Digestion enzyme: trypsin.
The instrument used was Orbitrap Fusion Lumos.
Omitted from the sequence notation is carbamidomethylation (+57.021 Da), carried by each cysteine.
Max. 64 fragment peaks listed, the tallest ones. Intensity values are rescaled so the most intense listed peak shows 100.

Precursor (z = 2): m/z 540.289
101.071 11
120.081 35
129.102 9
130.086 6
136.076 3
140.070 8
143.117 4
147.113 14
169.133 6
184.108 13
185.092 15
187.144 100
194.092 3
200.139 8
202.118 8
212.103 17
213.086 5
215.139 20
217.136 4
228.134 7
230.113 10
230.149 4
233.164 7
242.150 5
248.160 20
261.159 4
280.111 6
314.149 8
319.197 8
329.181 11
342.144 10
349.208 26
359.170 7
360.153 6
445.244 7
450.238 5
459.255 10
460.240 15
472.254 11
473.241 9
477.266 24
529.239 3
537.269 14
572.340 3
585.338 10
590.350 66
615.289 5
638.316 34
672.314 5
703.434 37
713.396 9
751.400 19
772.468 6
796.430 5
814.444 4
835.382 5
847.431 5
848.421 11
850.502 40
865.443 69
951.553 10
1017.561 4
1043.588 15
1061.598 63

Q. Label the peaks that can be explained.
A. [(129.102, "y1-H2O+"), (130.086, "y1-NH3+"), (147.113, "y1+"), (187.144, "a2+"), (215.139, "b2+"), (230.149, "y2-H2O+"), (248.160, "y2+"), (319.197, "y3+"), (329.181, "b3+"), (450.238, "y4+"), (537.269, "y5+"), (638.316, "y6+"), (751.400, "y7+"), (847.431, "y8-H2O+"), (848.421, "y8-NH3+"), (865.443, "y8+")]

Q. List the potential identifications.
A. TLNLTSMATK [99%]

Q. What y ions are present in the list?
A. y1, y2, y3, y4, y5, y6, y7 and y8.

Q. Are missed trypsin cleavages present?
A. Count: 0.

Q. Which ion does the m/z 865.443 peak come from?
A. m/z 865.443 is due to y8+, that is, the last 8 residues (NLTSMATK), charge 1+.